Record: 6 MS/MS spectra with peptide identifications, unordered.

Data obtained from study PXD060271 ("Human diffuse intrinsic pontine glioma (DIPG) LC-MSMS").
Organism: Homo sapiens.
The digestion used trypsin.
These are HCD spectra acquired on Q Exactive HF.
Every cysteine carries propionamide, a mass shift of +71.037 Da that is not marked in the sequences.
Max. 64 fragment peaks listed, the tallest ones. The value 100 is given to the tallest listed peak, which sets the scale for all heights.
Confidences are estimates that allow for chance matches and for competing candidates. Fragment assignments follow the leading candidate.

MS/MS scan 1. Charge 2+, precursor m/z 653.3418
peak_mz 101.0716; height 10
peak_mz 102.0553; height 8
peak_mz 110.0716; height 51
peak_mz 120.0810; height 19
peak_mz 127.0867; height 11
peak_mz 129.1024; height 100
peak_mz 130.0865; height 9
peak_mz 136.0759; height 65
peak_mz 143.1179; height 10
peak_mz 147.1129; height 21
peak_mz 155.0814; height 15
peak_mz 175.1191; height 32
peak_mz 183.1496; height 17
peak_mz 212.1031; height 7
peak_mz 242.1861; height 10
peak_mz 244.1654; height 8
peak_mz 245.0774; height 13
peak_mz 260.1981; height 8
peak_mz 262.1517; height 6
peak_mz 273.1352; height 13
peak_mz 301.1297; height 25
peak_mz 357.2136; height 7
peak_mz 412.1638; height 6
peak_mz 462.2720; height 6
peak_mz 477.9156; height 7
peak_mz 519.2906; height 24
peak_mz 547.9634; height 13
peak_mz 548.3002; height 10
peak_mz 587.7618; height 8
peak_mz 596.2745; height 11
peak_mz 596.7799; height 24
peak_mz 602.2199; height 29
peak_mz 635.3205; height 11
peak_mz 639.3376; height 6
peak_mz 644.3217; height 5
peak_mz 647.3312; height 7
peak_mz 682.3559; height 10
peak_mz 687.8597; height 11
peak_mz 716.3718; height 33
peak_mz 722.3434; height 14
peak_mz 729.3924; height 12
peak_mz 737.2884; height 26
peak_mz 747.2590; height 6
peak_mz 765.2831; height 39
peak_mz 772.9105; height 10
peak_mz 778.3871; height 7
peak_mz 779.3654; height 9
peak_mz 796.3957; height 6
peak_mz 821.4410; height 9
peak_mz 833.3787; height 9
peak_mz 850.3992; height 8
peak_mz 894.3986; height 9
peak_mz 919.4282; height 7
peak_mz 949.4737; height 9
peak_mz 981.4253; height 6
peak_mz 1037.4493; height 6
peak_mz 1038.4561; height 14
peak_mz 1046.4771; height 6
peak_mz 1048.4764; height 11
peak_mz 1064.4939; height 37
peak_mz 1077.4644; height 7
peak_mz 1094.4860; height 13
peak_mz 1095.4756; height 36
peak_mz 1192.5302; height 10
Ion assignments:
* 147.1129 = y1 +K
* 260.1981 = y2 +L
* 722.3434 = y6
* 850.3992 = y7 +Q
* 949.4737 = y8 +V
* 1064.4939 = y9 +D
* 242.1861 = b2 +LK
* 357.2136 = b3 +D
* 1046.4771 = b9
* 129.1024 = y1-H2O
* 130.0865 = y1-NH3
* 833.3787 = y7-NH3
* 101.0716 = immonium Q
* 102.0553 = immonium E
Top hit: LKDVQSMDELK
Posterior probability: 0.90
Lower-ranked matches: none
Protein match: Transcription elongation factor SPT6 (SUPT6H, Q7KZ85)

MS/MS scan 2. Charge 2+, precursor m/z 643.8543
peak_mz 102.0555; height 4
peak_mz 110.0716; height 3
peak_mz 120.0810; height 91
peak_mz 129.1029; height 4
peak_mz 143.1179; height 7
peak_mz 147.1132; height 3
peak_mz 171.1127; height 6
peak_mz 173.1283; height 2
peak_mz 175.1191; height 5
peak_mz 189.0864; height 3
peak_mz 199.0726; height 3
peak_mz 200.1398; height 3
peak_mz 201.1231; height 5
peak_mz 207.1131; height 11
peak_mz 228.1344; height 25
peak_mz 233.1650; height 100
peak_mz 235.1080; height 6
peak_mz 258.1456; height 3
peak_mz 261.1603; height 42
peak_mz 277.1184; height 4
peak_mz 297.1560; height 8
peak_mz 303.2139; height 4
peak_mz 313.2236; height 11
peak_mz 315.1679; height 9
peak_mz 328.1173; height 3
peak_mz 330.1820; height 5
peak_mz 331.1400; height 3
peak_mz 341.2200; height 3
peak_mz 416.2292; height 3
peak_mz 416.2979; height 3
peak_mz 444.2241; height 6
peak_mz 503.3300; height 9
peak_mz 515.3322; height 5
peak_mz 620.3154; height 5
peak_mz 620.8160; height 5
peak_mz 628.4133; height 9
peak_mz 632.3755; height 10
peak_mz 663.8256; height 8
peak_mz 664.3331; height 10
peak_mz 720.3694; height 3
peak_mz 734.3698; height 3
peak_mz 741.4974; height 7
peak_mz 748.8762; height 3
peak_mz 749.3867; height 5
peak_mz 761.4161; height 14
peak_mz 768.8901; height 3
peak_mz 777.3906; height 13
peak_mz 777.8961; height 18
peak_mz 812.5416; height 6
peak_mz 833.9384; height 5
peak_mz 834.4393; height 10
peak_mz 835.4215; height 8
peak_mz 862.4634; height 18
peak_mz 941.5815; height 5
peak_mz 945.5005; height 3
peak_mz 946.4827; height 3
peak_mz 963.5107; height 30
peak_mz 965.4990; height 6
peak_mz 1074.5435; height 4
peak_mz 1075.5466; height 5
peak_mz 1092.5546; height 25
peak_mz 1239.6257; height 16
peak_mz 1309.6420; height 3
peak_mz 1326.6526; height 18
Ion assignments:
* 175.1191 = y1 +R
* 515.3322 = y4 +INL
* 628.4133 = y5 +L
* 741.4974 = y6 +L
* 812.5416 = y7 +A
* 941.5815 = y8 +E
* 199.0726 = b2-H2O
* 328.1173 = b3-H2O
* 189.0864 = a2
* 102.0555 = immonium E
Top hit: DTEEALLINLR
Posterior probability: 0.90
Lower-ranked matches: none
Protein match: Rapamycin-insensitive companion of mTOR (RICTOR, Q6R327)

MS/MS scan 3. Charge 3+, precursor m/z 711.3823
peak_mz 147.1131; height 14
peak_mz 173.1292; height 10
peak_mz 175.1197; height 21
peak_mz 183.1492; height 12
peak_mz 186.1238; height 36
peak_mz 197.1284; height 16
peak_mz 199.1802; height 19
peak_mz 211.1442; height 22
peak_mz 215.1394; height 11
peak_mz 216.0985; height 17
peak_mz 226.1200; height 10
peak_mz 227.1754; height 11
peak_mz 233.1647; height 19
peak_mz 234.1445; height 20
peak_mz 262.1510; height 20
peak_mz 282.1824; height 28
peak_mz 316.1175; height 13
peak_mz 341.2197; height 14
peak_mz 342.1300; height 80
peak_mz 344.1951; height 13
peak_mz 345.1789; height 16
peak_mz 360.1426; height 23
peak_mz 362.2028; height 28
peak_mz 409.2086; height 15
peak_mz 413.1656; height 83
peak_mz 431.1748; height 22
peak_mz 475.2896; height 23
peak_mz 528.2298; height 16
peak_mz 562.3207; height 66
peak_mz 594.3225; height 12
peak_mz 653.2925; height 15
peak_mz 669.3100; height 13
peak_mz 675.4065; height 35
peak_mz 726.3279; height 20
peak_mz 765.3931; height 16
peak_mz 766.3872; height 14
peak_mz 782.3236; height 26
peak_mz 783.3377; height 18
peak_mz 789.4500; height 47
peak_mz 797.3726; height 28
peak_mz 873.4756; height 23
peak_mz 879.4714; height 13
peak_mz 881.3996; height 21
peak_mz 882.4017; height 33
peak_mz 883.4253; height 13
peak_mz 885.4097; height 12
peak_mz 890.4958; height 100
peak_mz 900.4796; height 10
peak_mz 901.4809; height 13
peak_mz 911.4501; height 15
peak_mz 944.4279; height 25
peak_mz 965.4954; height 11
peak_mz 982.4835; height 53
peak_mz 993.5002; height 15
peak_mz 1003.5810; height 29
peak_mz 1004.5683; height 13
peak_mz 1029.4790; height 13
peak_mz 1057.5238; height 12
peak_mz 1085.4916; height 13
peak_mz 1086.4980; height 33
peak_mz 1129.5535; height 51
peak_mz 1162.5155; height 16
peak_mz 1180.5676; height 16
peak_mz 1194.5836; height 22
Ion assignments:
* 147.1131 = y1 +K
* 234.1445 = y2 +S
* 362.2028 = y3 +Q
* 475.2896 = y4 +I
* 562.3207 = y5 +S
* 675.4065 = y6 +L
* 789.4500 = y7 +N
* 890.4958 = y8 +T
* 1003.5810 = y9 +L
* 186.1238 = b2 +GK
* 594.3225 = b6
* 911.4501 = b9 +STE
* 982.4835 = b10 +A
* 1129.5535 = b11 +F
* 993.5002 = b19(2+)
* 344.1951 = y3-H2O
* 345.1789 = y3-NH3
* 873.4756 = y8-NH3
* 965.4954 = y18-NH3(2+)
* 197.1284 = LT-H2O internal
* 215.1394 = LT internal
* 216.0985 = TN internal
* 409.2086 = PPDV internal
Top hit: GKPPDVSTEAFLTNLSIQSK
Posterior probability: 0.99
Lower-ranked matches: none
Protein match: PHD finger protein 3 (PHF3, Q92576)

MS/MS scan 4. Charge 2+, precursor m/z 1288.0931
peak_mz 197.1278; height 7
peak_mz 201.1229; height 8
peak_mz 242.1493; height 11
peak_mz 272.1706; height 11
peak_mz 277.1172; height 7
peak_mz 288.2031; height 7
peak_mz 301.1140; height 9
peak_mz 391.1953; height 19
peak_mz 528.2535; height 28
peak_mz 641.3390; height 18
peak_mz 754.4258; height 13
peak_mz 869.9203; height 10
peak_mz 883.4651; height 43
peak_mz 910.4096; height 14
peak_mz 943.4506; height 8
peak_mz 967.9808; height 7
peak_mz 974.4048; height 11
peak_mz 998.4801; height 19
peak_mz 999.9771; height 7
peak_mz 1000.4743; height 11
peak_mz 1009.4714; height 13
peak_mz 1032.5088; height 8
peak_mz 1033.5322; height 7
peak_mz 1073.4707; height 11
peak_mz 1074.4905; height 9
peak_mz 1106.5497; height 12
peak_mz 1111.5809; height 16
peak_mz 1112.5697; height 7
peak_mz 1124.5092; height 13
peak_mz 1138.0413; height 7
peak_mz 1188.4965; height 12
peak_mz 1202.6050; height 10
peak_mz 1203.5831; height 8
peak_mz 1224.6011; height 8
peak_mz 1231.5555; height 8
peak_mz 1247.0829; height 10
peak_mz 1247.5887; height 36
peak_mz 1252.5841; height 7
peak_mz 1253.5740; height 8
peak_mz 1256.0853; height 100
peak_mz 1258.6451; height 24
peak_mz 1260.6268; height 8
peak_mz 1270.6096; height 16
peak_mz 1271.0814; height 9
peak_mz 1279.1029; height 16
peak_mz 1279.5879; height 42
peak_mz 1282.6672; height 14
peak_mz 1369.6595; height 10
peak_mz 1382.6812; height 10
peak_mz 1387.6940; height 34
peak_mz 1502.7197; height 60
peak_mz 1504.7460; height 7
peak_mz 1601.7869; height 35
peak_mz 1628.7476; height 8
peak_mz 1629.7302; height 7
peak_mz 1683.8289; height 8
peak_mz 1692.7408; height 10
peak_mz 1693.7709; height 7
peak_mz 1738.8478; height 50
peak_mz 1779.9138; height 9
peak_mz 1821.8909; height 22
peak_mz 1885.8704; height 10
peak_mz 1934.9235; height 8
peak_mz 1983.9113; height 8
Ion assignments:
* 391.1953 = y3 +SER
* 528.2535 = y4 +H
* 641.3390 = y5 +L
* 754.4258 = y6 +L
* 883.4651 = y7 +E
* 998.4801 = y8 +D
* 1111.5809 = y9 +I
* 1258.6451 = y10 +F
* 1387.6940 = y11 +E
* 1502.7197 = y12 +D
* 1601.7869 = y13 +V
* 1738.8478 = y14 +H
* 869.9203 = y14(2+)
* 1885.8704 = y15 +M[Oxidation]
* 943.4506 = y15(2+)
* 999.9771 = y16(2+) +L
* 1138.0413 = y18(2+) +FE
* 301.1140 = b3 +NGE
* 974.4048 = b8
* 1073.4707 = b9 +V
* 1188.4965 = b10 +D
* 1692.7408 = b14
* 1369.6595 = y11-H2O
* 1821.8909 = y15-CH4SO
* 967.9808 = y16-CH4SO(2+)
* 910.4096 = b8-CH4SO
* 1009.4714 = b9-CH4SO
* 1124.5092 = b10-CH4SO
* 1279.1029 = precursor-H2O(2+)
* 1279.5879 = precursor-NH3(2+)
* 277.1172 = EF internal
* 1000.4743 = y16(2+)+i
Top hit: NGEFELM[Oxidation]HVDEFIDELLHSER
Posterior probability: 0.99
Lower-ranked matches: none
Protein match: Pre-mRNA-splicing factor 38A (PRPF38A, Q8NAV1)

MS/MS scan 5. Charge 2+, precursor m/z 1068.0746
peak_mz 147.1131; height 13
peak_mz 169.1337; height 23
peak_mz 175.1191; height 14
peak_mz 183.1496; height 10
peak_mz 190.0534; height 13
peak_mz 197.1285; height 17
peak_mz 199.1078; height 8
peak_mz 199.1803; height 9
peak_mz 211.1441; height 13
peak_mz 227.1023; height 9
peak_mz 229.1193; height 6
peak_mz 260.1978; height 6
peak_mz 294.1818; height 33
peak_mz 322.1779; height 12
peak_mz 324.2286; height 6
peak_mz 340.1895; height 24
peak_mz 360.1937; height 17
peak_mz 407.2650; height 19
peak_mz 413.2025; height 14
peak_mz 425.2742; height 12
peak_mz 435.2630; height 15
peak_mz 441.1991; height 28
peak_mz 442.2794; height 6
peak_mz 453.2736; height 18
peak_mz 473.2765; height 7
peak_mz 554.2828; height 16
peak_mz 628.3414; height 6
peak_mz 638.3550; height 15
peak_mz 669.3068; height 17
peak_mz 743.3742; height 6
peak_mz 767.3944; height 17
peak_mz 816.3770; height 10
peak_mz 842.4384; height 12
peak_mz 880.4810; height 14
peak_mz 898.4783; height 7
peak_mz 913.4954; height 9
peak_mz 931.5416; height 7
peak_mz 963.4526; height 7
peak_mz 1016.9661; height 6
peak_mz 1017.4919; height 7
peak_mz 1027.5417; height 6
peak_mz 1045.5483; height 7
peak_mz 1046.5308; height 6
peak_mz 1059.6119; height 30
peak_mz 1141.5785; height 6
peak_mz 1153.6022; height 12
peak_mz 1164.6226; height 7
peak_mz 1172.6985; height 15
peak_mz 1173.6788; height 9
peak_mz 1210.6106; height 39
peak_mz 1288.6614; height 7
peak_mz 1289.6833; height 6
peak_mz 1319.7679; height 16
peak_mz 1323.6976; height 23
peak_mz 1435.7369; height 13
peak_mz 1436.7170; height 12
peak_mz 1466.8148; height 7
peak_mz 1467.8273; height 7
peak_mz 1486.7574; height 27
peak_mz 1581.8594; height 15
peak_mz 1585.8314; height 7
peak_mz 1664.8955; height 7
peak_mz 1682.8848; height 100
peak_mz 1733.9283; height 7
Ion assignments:
* 147.1131 = y1 +K
* 638.3550 = y6
* 767.3944 = y7 +E
* 880.4810 = y8 +I
* 1153.6022 = y10 +SW
* 1210.6106 = y11 +G
* 1323.6976 = y12 +L
* 1486.7574 = y13 +Y
* 1585.8314 = y14 +V
* 1682.8848 = y15 +P
* 898.4783 = y16(2+) +L
* 227.1023 = b2 +EP
* 340.1895 = b3 +L
* 453.2736 = b4 +L
* 1664.8955 = y15-H2O
* 322.1779 = b3-H2O
* 435.2630 = b4-H2O
* 199.1078 = a2
* 425.2742 = a4
* 169.1337 = PV-CO internal
* 183.1496 = PL-CO internal
* 197.1285 = PV internal
* 211.1441 = PL internal
* 324.2286 = PLL internal
* 360.1937 = PVY internal
* 473.2765 = LPVY internal
Top hit: EPLLPVYLGSWIEGFSLSK
Posterior probability: 0.98
Lower-ranked matches: none
Protein match: Terminal uridylyltransferase 7 (TUT7, Q5VYS8)

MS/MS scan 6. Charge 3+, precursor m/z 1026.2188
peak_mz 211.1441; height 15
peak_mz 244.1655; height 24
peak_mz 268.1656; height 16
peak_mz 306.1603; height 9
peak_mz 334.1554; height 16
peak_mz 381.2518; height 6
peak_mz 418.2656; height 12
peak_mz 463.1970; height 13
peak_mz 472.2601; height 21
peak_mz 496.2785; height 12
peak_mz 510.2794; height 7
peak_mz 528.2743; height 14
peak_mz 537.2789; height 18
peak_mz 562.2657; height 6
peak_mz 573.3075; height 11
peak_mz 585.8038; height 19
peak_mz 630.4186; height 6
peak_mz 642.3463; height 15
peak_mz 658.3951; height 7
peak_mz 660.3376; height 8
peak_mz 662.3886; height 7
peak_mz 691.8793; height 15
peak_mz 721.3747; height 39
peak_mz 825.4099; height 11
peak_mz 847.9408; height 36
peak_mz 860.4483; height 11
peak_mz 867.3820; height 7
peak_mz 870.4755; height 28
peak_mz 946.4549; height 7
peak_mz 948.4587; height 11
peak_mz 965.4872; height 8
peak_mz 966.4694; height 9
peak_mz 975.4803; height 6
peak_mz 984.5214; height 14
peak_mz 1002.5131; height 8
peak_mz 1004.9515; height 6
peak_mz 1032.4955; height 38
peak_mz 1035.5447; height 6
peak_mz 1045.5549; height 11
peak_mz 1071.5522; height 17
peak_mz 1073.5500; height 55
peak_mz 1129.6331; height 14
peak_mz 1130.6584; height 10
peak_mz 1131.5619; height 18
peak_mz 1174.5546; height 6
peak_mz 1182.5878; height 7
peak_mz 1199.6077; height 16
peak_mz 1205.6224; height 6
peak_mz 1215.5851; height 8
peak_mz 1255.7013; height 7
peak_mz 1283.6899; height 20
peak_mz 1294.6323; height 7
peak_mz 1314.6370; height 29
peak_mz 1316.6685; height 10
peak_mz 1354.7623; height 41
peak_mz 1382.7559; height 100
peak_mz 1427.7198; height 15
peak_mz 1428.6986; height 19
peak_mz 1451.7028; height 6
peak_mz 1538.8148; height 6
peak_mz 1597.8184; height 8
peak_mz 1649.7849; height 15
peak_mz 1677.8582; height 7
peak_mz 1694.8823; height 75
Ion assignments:
* 244.1655 = y2 +PK
* 472.2601 = y4 +PM
* 573.3075 = y5 +T
* 660.3376 = y6 +S
* 870.4755 = y8 +PL
* 984.5214 = y9 +N
* 1071.5522 = y10 +S
* 1199.6077 = y11 +Q
* 1314.6370 = y12 +D
* 1427.7198 = y13 +L
* 1597.8184 = y15 +GL
* 1694.8823 = y16 +P
* 847.9408 = y16(2+)
* 510.2794 = b4
* 721.3747 = b6 +PN
* 1002.5131 = b9 +PPS
* 1073.5500 = b10 +A
* 537.2789 = b10(2+)
* 585.8038 = b11(2+) +P
* 1283.6899 = b12 +L
* 642.3463 = b12(2+)
* 1382.7559 = b13 +V
* 691.8793 = b13(2+)
* 1182.5878 = y11-NH3
* 1677.8582 = y16-NH3
* 528.2743 = b10-H2O(2+)
* 1045.5549 = a10
* 1354.7623 = a13
* 1538.8148 = precursor(2+)
* 211.1441 = PL internal
* 268.1656 = PGL internal
* 381.2518 = APLV internal
* 496.2785 = PGLLD internal
Top hit: RPQQPNPPSAPLVPGLLDQSNPLSTPMPK
Posterior probability: 0.99
Lower-ranked matches: none
Protein match: General transcription factor 3C polypeptide 2 (GTF3C2, Q8WUA4)